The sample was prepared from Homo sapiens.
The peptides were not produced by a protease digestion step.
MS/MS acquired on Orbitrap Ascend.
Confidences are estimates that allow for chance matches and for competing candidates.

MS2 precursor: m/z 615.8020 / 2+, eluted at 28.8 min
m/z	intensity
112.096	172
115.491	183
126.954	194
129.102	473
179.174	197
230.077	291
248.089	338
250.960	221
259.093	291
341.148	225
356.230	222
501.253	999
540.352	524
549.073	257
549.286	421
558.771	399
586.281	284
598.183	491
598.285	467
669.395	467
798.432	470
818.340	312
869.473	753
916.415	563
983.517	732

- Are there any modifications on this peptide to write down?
  Nope.

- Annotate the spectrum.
  y2 (248.09), b3 (356.23), b5 (540.35), b6 (669.40), b7 (798.43), b8 (869.47), b9 (983.52), b10 2+ (549.29), y2-H2O (230.08), EE internal (259.09)

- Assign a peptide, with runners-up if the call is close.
  KVQALEEANND
Match probability: 99%

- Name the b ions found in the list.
  b3, b5, b6, b7, b8, b9 and b10.

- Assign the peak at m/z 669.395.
  Identity of m/z 669.395: b6 - the first 6 residues (KVQALE), charge 1+.